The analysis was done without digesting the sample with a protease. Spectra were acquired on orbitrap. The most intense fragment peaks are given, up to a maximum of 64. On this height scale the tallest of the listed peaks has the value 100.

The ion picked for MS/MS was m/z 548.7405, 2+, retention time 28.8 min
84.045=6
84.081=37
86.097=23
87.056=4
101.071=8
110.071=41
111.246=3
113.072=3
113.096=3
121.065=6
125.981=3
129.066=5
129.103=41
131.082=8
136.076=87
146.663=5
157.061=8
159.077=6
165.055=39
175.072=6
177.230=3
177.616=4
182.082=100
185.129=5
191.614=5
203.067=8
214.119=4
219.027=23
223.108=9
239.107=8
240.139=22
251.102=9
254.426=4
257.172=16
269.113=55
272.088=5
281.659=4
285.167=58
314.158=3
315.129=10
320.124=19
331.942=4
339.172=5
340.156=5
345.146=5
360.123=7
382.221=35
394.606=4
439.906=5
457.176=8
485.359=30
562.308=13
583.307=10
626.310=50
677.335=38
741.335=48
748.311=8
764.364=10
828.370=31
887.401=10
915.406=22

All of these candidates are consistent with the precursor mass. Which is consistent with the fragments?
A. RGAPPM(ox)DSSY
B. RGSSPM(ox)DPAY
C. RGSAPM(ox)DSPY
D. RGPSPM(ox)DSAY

Result: A, RGAPPM(ox)DSSY.

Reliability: 99%
Matched peaks:
ion	m/z
y1	182.082
immonium Y	136.076
b3	285.167
y2	269.113
b6	626.310
b7	741.335
b7-64	677.335
b4	382.221
b8	828.370
b5^2	240.139
b9	915.406
a3	257.172
b6-64	562.308
a9	887.401
y2-18	251.102
int. DS	203.067
y7-64	748.311
int. PPM(ox)D	457.176
int. SS-18	157.061
int. GA-28	101.071
int. PM(ox)D	360.123
int. SS	175.072
int. GA	129.066